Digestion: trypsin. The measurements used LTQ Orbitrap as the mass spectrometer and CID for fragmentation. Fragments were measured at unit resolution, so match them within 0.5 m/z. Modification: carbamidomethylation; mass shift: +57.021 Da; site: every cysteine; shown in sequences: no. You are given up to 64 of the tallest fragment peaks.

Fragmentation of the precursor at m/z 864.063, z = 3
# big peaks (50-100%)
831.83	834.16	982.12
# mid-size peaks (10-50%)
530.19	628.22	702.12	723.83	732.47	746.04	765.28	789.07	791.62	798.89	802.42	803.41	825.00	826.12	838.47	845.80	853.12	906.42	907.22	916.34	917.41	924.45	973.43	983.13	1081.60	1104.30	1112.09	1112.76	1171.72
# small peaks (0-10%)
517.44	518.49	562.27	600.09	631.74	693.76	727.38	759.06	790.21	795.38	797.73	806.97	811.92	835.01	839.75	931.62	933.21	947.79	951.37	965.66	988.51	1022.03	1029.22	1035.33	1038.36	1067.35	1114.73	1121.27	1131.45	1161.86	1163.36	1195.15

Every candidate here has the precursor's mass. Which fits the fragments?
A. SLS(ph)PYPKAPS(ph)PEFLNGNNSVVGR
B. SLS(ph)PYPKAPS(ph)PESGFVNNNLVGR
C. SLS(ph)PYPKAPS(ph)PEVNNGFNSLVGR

SLS(ph)PYPKAPS(ph)PEFLNGNNSVVGR, choice A.

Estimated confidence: highly likely, 85%
Not ruled out: S(ph)LSPYPKAPS(ph)PEFLNGNNSVVGR [less likely, 15%]
Labelled peaks, taking the likeliest candidate: 517.44 is y5 | 530.19 is b5-H3PO4 | 628.22 is b5 | 702.12 is y13^2+ | 727.38 is y7-H2O | 732.47 is b13-H3PO4^2+ | 789.07 is b14-H3PO4^2+ | 802.42 is y8 | 803.41 is y8 13C | 825.00 is y15-H2O^2+ | 831.83 is precursor-H3PO4^3+ | 834.16 is y15^2+ | 845.80 is b15-H3PO4^2+ | 906.42 is b8-H2O | 916.34 is y9 | 924.45 is b8 | 931.62 is b17-H3PO4^2+ | 982.12 is y18^2+ | 988.51 is b18-H3PO4^2+ | 1112.09 is y20^2+